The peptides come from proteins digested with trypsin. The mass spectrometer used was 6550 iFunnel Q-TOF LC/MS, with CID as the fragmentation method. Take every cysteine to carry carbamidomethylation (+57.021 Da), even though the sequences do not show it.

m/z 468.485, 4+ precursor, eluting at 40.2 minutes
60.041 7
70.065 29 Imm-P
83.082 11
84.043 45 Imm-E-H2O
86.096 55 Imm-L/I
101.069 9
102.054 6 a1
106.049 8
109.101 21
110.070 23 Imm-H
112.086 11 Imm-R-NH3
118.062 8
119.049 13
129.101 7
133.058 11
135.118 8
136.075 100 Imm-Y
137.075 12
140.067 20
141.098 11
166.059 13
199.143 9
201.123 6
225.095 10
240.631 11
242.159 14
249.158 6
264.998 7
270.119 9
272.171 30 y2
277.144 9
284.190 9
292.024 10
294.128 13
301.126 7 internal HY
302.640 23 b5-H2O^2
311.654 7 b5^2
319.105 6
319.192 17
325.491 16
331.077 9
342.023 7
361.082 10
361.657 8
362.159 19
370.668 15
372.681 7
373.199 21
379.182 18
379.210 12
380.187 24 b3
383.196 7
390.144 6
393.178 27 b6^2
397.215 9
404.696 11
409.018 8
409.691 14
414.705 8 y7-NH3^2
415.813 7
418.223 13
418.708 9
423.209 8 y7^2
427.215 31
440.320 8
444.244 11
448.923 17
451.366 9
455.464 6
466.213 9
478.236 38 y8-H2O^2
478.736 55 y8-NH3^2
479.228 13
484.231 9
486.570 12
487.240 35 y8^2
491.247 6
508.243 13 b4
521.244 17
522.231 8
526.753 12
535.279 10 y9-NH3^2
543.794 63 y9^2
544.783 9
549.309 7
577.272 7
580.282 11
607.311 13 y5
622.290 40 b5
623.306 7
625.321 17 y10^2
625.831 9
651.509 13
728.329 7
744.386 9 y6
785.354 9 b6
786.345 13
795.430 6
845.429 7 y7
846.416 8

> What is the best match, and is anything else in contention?
EHLQNYIQTHYTAPR, probability 98%